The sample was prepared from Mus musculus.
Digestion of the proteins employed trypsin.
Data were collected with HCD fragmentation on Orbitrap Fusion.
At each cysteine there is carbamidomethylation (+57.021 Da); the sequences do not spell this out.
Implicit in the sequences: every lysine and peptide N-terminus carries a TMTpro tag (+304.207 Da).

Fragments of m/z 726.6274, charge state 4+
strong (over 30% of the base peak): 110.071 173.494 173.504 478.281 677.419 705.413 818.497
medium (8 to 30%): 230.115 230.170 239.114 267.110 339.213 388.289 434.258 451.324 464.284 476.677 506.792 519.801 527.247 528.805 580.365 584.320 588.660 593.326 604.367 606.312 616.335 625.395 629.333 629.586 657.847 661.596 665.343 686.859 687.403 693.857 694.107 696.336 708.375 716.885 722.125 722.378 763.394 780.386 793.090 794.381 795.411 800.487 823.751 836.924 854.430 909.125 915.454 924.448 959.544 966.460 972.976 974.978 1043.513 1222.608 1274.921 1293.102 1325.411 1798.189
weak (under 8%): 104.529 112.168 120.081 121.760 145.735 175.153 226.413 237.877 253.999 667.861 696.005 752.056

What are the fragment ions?
  527.25 y4
  959.54 y5
  616.34 y8++
  795.41 y11++
  924.45 y13++
  974.98 y14++
  1043.51 y15++
  696.01 y15+++
  434.26 b1
  604.37 b3
  705.41 b4
  818.50 b5
  478.28 b6++
  528.81 b7++
  593.33 b8++
  657.85 b9++
  708.38 b10++
  836.92 b12++
  972.98 b15++
  793.09 b16+++
  915.45 y13-H2O++
  966.46 y14-NH3++
  687.40 b4-H2O
  800.49 b5-H2O
  519.80 b7-H2O++
  584.32 b8-H2O++
  763.39 b11-H2O++
  677.42 a4
  722.13 prec-H2O++++
  722.38 prec-NH3++++
  230.12 int TQ
  239.11 int HT
  267.11 int HE
  110.07 immonium H
  696.34 y15+++ isotope

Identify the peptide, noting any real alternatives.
{"ELGTLHTEETQEGSQKHEEL": "99%"}

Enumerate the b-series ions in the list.
b1, b3, b4, b5, b6, b7, b8, b9, b10, b12, b15 and b16.

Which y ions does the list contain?
y4, y5, y8, y11, y13, y14 and y15.

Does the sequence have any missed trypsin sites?
Missed cleavage count: 1; located after K16.

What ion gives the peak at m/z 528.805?
mz=528.805; ion=b7++; description=the first 7 residues (ELGTLHT), charge 2+